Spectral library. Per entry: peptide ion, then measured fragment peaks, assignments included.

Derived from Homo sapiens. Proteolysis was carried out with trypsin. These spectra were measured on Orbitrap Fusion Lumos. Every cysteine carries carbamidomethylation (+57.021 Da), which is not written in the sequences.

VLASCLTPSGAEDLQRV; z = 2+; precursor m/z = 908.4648
picco 1071.5424: 999 [y10]
picco 1172.5897: 355 [y11]
picco 1285.6747: 154 [y12]
picco 185.1642: 129 [a2]
picco 213.1592: 107 [b2]
picco 515.3313: 84 [y4]
picco 1532.7448: 83 [y14]
picco 1445.6949: 80 [y13]
picco 1603.7706: 69 [y15]
picco 972.4744: 61
picco 1128.5626: 60
picco 887.4567: 59 [y8]
picco 974.4890: 57 [y9]
picco 1199.6550: 50
picco 284.1969: 49 [b3]
picco 375.1693: 47 [int. CLT]
picco 1053.5393: 44 [y10-H2O]
picco 248.0691: 42 [int. SC]
picco 178.2159: 42
picco 361.1533: 37 [int. SCL]
picco 630.3582: 37 [y5]
picco 301.0963: 33 [int. ASC-H2O]
picco 614.2988: 33
picco 1054.5166: 31 [y10-NH3]
picco 319.1060: 31 [int. ASC]
picco 727.3746: 29 [b7-H2O]
picco 432.1911: 29 [int. LASC]
picco 371.2281: 29 [b4]
picco 462.2029: 28 [int. SCLT]
picco 1073.5286: 27
picco 175.1190: 27
picco 215.1379: 26 [int. LT]
picco 444.1911: 25
picco 270.1451: 25
picco 759.4041: 25 [y6]
picco 274.1210: 24 [int. CL]
picco 513.2511: 24 [b5-H2O]
picco 1110.5884: 23
picco 274.1861: 22 [y2]
picco 1219.5923: 22
picco 830.4392: 22 [y7]
picco 341.1826: 21
picco 1585.7472: 21 [y15-H2O]
picco 745.3893: 21 [b7]
picco 899.4402: 20
picco 515.2438: 20
picco 890.5033: 19
picco 373.1922: 19
picco 682.3516: 19
picco 262.0842: 18
picco 244.1657: 17
picco 533.2365: 17
picco 414.1808: 16
picco 531.2620: 16 [b5]
picco 424.9816: 16
picco 357.1618: 16 [int. CLT-H2O]
picco 442.2039: 15
picco 402.2462: 15 [y3]
picco 579.2889: 15
picco 793.3755: 15 [y15-H2O++]
picco 786.6301: 14
picco 717.4095: 14
picco 296.1982: 14
picco 416.2621: 13
Est. probability: 0.99

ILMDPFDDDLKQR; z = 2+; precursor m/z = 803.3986
picco 1133.5548: 999 [y9]
picco 199.1799: 478 [a2]
picco 227.1751: 318 [b2]
picco 567.2817: 298 [y9++]
picco 1379.6233: 219 [y11]
picco 992.4673: 217
picco 1248.5847: 198 [y10]
picco 889.4368: 169 [y7]
picco 1036.5057: 147 [y8]
picco 360.1572: 119 [int. LMD]
picco 774.4104: 118 [y6]
picco 544.3604: 116 [y4]
picco 659.3919: 114
picco 991.4629: 99
picco 175.1184: 82 [y1]
picco 1161.6045: 80
picco 624.8011: 73 [y10++]
picco 473.2382: 63 [b4]
picco 518.7568: 56 [y8++]
picco 710.0236: 55
picco 976.5039: 54
picco 513.6352: 48
picco 217.1371: 46
picco 213.1547: 44
picco 430.5928: 43
picco 437.0144: 42
picco 258.8883: 40
picco 168.8640: 37
picco 157.2155: 32
picco 146.6183: 31
Est. probability: 0.99